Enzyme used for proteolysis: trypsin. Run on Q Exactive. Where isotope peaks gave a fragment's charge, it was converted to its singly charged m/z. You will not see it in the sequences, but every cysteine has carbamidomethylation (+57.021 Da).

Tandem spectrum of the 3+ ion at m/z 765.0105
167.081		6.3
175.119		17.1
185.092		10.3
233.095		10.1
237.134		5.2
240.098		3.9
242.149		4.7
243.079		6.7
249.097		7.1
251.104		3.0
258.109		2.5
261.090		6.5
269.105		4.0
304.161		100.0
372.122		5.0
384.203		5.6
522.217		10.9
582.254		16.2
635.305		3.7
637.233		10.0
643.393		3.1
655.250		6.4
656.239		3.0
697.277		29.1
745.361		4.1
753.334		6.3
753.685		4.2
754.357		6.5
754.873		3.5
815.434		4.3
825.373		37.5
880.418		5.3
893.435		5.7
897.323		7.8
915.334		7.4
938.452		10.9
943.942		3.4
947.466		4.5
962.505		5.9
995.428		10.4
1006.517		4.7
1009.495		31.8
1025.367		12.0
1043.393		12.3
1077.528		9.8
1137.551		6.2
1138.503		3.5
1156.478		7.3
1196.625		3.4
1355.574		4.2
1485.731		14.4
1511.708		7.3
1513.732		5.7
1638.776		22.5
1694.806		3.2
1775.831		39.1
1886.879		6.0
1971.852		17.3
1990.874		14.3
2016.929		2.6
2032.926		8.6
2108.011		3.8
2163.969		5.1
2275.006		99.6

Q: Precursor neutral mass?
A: 2292.010 Da, where the mass equals 3 times (m/z − 1.00728).

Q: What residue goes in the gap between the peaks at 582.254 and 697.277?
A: A difference of 115.023 is observed; it matches aspartate (D), residue mass 115.027.

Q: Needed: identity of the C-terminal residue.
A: R, that is, arginine.

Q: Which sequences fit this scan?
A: EMEQHMEQLQALKDYDER
Confidence: very high, 99%

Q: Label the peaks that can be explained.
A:
304.16: y2
1775.83: y14
825.37: y6
1009.50: y8
697.28: y5
1638.78: y13
1971.85: b16-H2O
175.12: y1
582.25: y4
1043.39: b8
1025.37: b8-H2O
522.22: internal KDYD
938.45: y7
995.43: b16^2
233.10: a2
637.23: b5-H2O
2032.93: y16
897.32: b7-H2O
915.33: b7
1156.48: b9
243.08: b2-H2O
261.09: b2
655.25: b5
1137.55: y9
1886.88: y15-NH3
2163.97: y17
372.12: b3-H2O
242.15: internal QL
1355.57: b11
745.36: y12-H2O^2
269.11: internal HM
240.10: internal EQ-H2O
635.31: y15^3
943.94: y15-NH3^2
258.11: internal EQ